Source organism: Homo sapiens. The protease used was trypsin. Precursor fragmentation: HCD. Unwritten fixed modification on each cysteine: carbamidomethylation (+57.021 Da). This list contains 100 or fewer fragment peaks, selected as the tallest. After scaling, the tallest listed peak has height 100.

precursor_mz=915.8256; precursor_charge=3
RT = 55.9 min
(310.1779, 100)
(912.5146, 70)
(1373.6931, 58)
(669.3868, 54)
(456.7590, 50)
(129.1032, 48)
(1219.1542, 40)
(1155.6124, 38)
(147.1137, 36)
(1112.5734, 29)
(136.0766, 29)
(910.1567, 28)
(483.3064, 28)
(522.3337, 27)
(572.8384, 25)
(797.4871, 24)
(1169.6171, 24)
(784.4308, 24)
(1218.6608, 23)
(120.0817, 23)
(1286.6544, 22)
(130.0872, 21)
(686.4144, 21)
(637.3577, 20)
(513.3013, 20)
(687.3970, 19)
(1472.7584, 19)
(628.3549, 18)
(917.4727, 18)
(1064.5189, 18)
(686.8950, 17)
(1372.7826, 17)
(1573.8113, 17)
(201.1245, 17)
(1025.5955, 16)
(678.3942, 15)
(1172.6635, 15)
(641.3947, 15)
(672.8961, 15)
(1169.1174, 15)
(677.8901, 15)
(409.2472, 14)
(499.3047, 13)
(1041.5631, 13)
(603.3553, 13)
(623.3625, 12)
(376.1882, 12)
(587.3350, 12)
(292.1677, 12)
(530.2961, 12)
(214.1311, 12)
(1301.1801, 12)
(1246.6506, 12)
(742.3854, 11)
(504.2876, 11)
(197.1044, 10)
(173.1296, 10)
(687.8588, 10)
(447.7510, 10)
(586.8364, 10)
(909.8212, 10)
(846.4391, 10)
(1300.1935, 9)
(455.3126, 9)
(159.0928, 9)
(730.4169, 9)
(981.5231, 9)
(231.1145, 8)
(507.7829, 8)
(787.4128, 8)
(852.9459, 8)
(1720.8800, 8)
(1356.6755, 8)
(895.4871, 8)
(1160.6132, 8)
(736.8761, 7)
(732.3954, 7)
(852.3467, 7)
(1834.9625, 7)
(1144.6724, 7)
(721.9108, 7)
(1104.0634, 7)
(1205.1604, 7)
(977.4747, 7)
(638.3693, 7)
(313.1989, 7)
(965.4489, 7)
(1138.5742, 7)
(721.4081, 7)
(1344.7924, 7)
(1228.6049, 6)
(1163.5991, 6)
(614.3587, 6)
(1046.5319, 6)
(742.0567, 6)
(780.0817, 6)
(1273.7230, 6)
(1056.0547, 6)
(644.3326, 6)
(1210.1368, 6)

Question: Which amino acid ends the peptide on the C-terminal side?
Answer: K (lysine).

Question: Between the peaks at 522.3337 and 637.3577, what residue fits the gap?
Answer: Subtraction gives 115.0240, which matches the residue mass of aspartate (D) (115.0269).

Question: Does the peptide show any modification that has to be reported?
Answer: No modifications to list.

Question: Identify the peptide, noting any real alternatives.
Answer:
1) GRVGLWKDIFTVSMNEKFDLVYK (prob. 99%)

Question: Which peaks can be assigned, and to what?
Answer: y1 147.1137, y2 310.1779, y3 409.2472, y4 522.3337, y5 637.3577, y6 784.4308, y8 1041.5631, y9 1155.6124, y10 1286.6544, y11 1373.6931, y12 1472.7584, y12(2+) 736.8761, y13 1573.8113, y13(2+) 787.4128, y14 1720.8800, b2 214.1311, b3 313.1989, b5 483.3064, b6 669.3868, b7 797.4871, b8 912.5146, b8(2+) 456.7590, b9 1025.5955, b9(2+) 513.3013, b10 1172.6635, b10(2+) 586.8364, b11 1273.7230, b12 1372.7826, b12(2+) 686.8950, b13(2+) 730.4169, b15(2+) 852.9459, b16(2+) 917.4727, b17(2+) 981.5231, b19(2+) 1112.5734, b20(2+) 1169.1174, b21(2+) 1218.6608, b22(2+) 1300.1935, y1-H2O 129.1032, y1-NH3 130.0872, y2-H2O 292.1677, y9-NH3 1138.5742, y11-NH3 1356.6755, b2-NH3 197.1044, b8-NH3 895.4871, b8-H2O(2+) 447.7510, b11-H2O(2+) 628.3549, b12-H2O(2+) 677.8901, b13-H2O(2+) 721.4081, b18-NH3(2+) 1046.5319, b19-NH3(2+) 1104.0634, b20-NH3(2+) 1160.6132, b21-NH3(2+) 1210.1368, a5 455.3126, a6 641.3947, a10 1144.6724, a12 1344.7924, precursor-H2O(3+) 909.8212, precursor-NH3(3+) 910.1567, int(TV-CO) 173.1296, int(TV) 201.1245, int(DIF) 376.1882, int(KDIF) 504.2876, imm(F) 120.0817, imm(Y) 136.0766, imm(W) 159.0928, b10(2+) M+1 587.3350, b12-H2O(2+) M+1 678.3942, b12(2+) M+1 687.3970, b13-H2O(2+) M+1 721.9108, b20(2+) M+1 1169.6171, b21(2+) M+1 1219.1542